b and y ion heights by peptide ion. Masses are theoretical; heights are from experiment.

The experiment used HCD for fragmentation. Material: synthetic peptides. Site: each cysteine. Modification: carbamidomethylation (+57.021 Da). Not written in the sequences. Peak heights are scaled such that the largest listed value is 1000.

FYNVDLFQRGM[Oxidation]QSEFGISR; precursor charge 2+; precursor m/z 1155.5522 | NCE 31
mz:175.119 int:250 (y1)
mz:262.151 int:101 (y2)
mz:311.139 int:105 (b2)
mz:425.182 int:198 (b3)
mz:432.257 int:98 (y4)
mz:524.250 int:49 (b4)
mz:579.325 int:411 (y5)
mz:639.277 int:55 (b5)
mz:708.367 int:93 (y6)
mz:752.361 int:33 (b6)
mz:795.400 int:139 (y7)
mz:836.417 int:1000 (y14^2)
mz:923.458 int:86 (y8)
mz:968.438 int:41 (b16^2)
mz:1000.486 int:36 (y17^2)
mz:1027.488 int:36 (b8)
mz:1070.494 int:32 (y9)
mz:1127.515 int:129 (y10)
mz:1183.589 int:121 (b9)
mz:1240.611 int:36 (b10)
mz:1515.705 int:34 (b12)
mz:1731.780 int:43 (b14)

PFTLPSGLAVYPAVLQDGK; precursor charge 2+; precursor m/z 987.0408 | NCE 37
mz:147.113 int:35 (y1)
mz:204.134 int:162 (y2)
mz:245.128 int:762 (b2)
mz:319.161 int:135 (y3)
mz:346.176 int:1000 (b3)
mz:447.220 int:142 (y4)
mz:459.260 int:84 (b4)
mz:560.304 int:264 (y5)
mz:659.372 int:108 (y6)
mz:700.366 int:19 (b7)
mz:730.409 int:32 (y7)
mz:813.451 int:18 (b8)
mz:827.462 int:566 (y8)
mz:884.488 int:16 (b9)
mz:990.525 int:216 (y9)
mz:1089.594 int:42 (y10)
mz:1160.631 int:47 (y11)
mz:1330.737 int:20 (y13)
mz:1417.769 int:16 (y14)
mz:1514.821 int:68 (y15)

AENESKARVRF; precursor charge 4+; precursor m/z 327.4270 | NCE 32
mz:324.701 int:529 (y5^2)
mz:388.748 int:327 (y6^2)
mz:432.264 int:1000 (y7^2)
mz:496.785 int:625 (y8^2)
mz:553.807 int:247 (y9^2)

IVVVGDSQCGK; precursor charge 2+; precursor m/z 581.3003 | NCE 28
mz:147.113 int:8 (y1)
mz:204.134 int:23 (y2)
mz:213.160 int:1000 (b2)
mz:312.228 int:502 (b3)
mz:364.165 int:80 (y3)
mz:376.156 int:3 (y7^2)
mz:411.297 int:57 (b4)
mz:425.690 int:57 (y8^2)
mz:468.318 int:9 (b5)
mz:475.224 int:130 (y9^2)
mz:492.223 int:22 (y4)
mz:524.758 int:14 (y10^2)
mz:579.255 int:126 (y5)
mz:583.345 int:4 (b6)
mz:670.377 int:2 (b7)
mz:694.282 int:92 (y6)
mz:751.304 int:878 (y7)
mz:798.436 int:2 (b8)
mz:850.372 int:617 (y8)
mz:949.441 int:749 (y9)
mz:958.466 int:4 (b9)
mz:1048.509 int:50 (y10)

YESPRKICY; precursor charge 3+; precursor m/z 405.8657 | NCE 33
mz:182.081 int:434 (y1)
mz:293.113 int:139 (b2)
mz:342.112 int:802 (y2)
mz:418.726 int:487 (y6^2)
mz:455.196 int:18 (y3)
mz:462.242 int:1000 (y7^2)
mz:517.758 int:830 (b8^2)
mz:526.763 int:886 (y8^2)
mz:583.291 int:57 (y4)
mz:739.392 int:56 (y5)
mz:761.394 int:55 (b6)
mz:836.445 int:373 (y6)
mz:923.477 int:37 (y7)

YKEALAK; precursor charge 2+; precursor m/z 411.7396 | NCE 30
mz:147.113 int:461 (y1)
mz:218.150 int:329 (y2)
mz:292.166 int:133 (b2)
mz:330.208 int:196 (y6^2)
mz:331.234 int:95 (y3)
mz:402.271 int:181 (y4)
mz:421.208 int:79 (b3)
mz:492.245 int:48 (b4)
mz:531.314 int:1000 (y5)
mz:605.329 int:22 (b5)
mz:659.409 int:546 (y6)

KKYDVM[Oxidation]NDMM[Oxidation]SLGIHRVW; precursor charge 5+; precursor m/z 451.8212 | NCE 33
mz:129.102 int:745 (b2^2)
mz:205.097 int:401 (y1)
mz:257.197 int:67 (b2)
mz:268.147 int:38 (b4^2)
mz:299.166 int:359 (y4^2)
mz:304.166 int:65 (y2)
mz:317.682 int:34 (b5^2)
mz:337.492 int:74 (b8^3)
mz:355.708 int:95 (y5^2)
mz:384.219 int:561 (y6^2)
mz:391.199 int:67 (b6^2)
mz:415.879 int:42 (y10^3)
mz:420.261 int:41 (b3)
mz:440.761 int:281 (y7^2)
mz:448.221 int:213 (b7^2)
mz:460.267 int:390 (y3)
mz:484.277 int:503 (y8^2)
mz:492.236 int:34 (y12^3)
mz:505.734 int:1000 (b8^2)
mz:535.287 int:111 (b4)
mz:557.795 int:318 (y9^2)
mz:571.254 int:56 (b9^2)
mz:597.326 int:839 (y4)
mz:634.356 int:102 (b5)
mz:710.410 int:100 (y5)
mz:767.431 int:686 (y6)
mz:781.391 int:62 (b6)
mz:880.515 int:73 (y7)
mz:967.547 int:57 (y8)

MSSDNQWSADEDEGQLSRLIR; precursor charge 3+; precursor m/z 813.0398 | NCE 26
mz:175.119 int:147 (y1)
mz:219.080 int:129 (b2)
mz:471.796 int:75 (y8^2)
mz:536.317 int:342 (y9^2)
mz:593.831 int:88 (y10^2)
mz:658.352 int:260 (y11^2)
mz:715.865 int:261 (y12^2)
mz:751.384 int:151 (y13^2)
mz:794.900 int:1000 (y14^2)
mz:887.940 int:896 (y15^2)
mz:951.969 int:112 (y16^2)
mz:1008.990 int:204 (y17^2)
mz:1066.504 int:140 (y18^2)
mz:1110.020 int:259 (y19^2)
mz:1153.536 int:256 (y20^2)

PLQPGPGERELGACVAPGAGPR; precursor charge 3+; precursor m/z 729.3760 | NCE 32
mz:175.119 int:7 (y1)
mz:211.144 int:124 (b2)
mz:277.656 int:31 (y6^2)
mz:339.203 int:179 (b3)
mz:436.255 int:10 (b4)
mz:554.305 int:98 (y6)
mz:625.342 int:49 (y7)
mz:705.867 int:19 (y14^2)
mz:724.410 int:21 (y8)
mz:798.899 int:10 (y16^2)
mz:847.426 int:43 (y17^2)
mz:875.936 int:64 (y18^2)
mz:884.441 int:15 (y9)
mz:924.463 int:1000 (y19^2)
mz:988.492 int:84 (y20^2)
mz:1012.499 int:11 (y11)
mz:1045.034 int:49 (y21^2)

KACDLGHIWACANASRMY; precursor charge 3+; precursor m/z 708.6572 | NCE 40
mz:182.081 int:907 (y1)
mz:200.139 int:115 (b2)
mz:235.115 int:104 (y3^2)
mz:313.122 int:176 (y2)
mz:391.684 int:882 (b7^2)
mz:448.226 int:123 (b8^2)
mz:469.223 int:89 (y3)
mz:475.197 int:276 (b4)
mz:556.255 int:207 (y4)
mz:576.785 int:186 (b10^2)
mz:588.281 int:133 (b5)
mz:627.292 int:473 (y5)
mz:645.302 int:897 (b6)
mz:741.335 int:387 (y6)
mz:782.361 int:1000 (b7)
mz:812.372 int:568 (y7)
mz:895.445 int:289 (b8)
mz:972.403 int:864 (y8)
mz:1043.440 int:903 (y9)
mz:1229.519 int:808 (y10)
mz:1342.603 int:143 (y11)

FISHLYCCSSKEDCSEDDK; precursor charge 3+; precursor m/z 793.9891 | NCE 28
mz:147.113 int:154 (y1)
mz:261.160 int:156 (b2)
mz:262.140 int:369 (y2)
mz:348.192 int:42 (b3)
mz:598.335 int:133 (b5)
mz:753.272 int:64 (y6)
mz:810.285 int:75 (y13^2)
mz:814.348 int:136 (b13^2)
mz:868.299 int:63 (y7)
mz:891.816 int:449 (y14^2)
mz:948.358 int:325 (y15^2)
mz:997.341 int:67 (y8)
mz:1016.888 int:143 (y16^2)
mz:1059.914 int:376 (b17^2)
mz:1060.404 int:1000 (y17^2)
mz:1117.427 int:81 (b18^2)

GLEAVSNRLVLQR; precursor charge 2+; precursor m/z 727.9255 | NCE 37
mz:171.113 int:689 (b2)
mz:175.119 int:906 (y1)
mz:300.155 int:640 (b3)
mz:303.178 int:109 (y2)
mz:371.193 int:452 (b4)
mz:416.262 int:247 (y3)
mz:449.783 int:26 (y7^2)
mz:470.261 int:73 (b5)
mz:493.299 int:93 (y8^2)
mz:515.330 int:149 (y4)
mz:542.833 int:100 (y9^2)
mz:578.352 int:1000 (y10^2)
mz:628.414 int:317 (y5)
mz:642.873 int:123 (y11^2)
mz:827.437 int:134 (b8)
mz:940.521 int:128 (b9)
mz:985.590 int:40 (y8)
mz:1039.589 int:295 (b10)
mz:1152.674 int:278 (b11)
mz:1280.732 int:336 (b12)